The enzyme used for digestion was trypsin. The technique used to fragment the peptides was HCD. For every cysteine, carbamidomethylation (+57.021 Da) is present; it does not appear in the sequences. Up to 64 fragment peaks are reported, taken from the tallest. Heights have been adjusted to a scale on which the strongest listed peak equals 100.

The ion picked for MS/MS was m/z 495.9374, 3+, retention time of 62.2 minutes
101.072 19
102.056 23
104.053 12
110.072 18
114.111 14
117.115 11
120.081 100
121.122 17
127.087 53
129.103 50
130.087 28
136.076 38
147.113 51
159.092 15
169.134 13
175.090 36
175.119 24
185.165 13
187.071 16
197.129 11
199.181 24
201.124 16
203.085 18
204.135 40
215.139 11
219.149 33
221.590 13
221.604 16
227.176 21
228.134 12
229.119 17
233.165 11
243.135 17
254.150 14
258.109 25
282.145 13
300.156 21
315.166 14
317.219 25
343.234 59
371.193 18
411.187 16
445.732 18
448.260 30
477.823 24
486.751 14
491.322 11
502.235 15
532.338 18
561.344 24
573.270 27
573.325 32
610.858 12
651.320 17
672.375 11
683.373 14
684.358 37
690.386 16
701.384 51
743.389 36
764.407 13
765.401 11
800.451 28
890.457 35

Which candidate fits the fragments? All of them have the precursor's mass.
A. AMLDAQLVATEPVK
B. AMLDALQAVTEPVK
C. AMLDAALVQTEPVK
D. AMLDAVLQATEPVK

Candidate C.

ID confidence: almost certain, 99%
What each peak is: 101.072 = immonium Q, 102.056 = immonium E, 104.053 = immonium M, 129.103 = y1-H2O, 130.087 = y1-NH3, 147.113 = y1, 175.090 = a2, 203.085 = b2, 258.109 = DAA internal, 300.156 = LDA internal, 343.234 = y3, 371.193 = LDAA internal, 502.235 = b5, 573.270 = b6, 573.325 = y5, 683.373 = y6-H2O, 684.358 = y6-NH3, 701.384 = y6, 800.451 = y7